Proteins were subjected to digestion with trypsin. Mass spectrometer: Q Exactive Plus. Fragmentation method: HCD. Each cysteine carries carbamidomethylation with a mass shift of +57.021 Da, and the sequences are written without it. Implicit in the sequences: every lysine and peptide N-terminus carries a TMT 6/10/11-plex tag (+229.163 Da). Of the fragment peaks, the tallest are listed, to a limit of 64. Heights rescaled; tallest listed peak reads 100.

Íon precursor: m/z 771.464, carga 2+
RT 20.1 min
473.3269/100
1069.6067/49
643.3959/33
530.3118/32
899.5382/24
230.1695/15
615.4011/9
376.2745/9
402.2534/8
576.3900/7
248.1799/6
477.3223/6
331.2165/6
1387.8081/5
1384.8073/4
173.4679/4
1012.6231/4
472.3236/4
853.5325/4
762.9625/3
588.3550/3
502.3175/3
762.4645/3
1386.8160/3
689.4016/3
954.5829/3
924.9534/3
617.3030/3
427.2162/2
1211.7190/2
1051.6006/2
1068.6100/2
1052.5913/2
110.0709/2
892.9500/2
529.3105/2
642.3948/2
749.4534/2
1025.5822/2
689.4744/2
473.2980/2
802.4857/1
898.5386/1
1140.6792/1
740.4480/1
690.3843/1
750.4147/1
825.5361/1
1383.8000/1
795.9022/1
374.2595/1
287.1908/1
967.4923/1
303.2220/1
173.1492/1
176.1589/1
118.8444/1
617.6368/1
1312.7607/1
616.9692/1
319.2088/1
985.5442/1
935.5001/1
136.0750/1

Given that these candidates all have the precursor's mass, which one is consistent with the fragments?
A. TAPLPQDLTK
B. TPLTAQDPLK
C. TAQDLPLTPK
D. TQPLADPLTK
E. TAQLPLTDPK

Best fit: E
Matched b and y fragment ions: 6 for A, 4 for B, 9 for C, 6 for D and 17 for E.

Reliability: 99%
Annotation: 230.1695: tag ion, 303.2220: a1, 331.2165: b1, 374.2595: a2, 376.2745: y1, 402.2534: b2, 427.2162: int PLTD, 473.3269: y2, 502.3175: a3, 530.3118: b3, 588.3550: y3, 615.4011: a4, 643.3959: b4, 689.4016: y4, 740.4480: b5, 762.4645: prec-18^2+, 762.9625: prec-18^2+ isotope, 802.4857: y5, 825.5361: a6, 853.5325: b6, 899.5382: y6, 954.5829: b7, 1012.6231: y7, 1051.6006: b8-18, 1069.6067: b8, 1140.6792: y8, 1211.7190: y9